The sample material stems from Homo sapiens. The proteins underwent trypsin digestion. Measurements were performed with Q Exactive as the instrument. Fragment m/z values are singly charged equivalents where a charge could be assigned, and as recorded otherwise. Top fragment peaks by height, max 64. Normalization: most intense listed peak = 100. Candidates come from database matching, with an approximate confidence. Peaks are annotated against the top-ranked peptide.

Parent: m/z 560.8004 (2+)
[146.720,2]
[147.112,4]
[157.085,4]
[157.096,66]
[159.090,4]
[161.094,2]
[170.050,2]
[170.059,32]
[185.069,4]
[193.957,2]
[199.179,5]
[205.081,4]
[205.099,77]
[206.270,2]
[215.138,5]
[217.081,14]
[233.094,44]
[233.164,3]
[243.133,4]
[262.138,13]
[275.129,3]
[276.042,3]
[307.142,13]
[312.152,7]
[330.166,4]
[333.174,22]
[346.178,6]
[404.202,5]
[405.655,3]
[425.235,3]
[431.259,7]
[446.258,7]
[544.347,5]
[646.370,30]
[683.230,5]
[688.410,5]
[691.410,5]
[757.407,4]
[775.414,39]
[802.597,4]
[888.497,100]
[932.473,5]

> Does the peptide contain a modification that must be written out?
No, there is none to report.

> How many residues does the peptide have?
It contains 10 residues.

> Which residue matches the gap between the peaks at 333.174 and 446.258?
For a gap of 113.084, the match is leucine or isoleucine (L/I), with residue mass 113.084.

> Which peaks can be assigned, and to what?
y1+ (147.112) | a2+ (205.099) | LE-CO internal (215.138) | ES internal (217.081) | b2+ (233.094) | LE internal (243.133) | y2+ (262.138) | LES-H2O internal (312.152) | LES internal (330.166) | y3+ (333.174) | b3+ (346.178) | y4+ (446.258) | y6+ (646.370) | y7-H2O+ (757.407) | y7+ (775.414) | y8+ (888.497)

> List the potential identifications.
TMLESLIADK (prob. 99%)

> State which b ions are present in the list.
b2 and b3.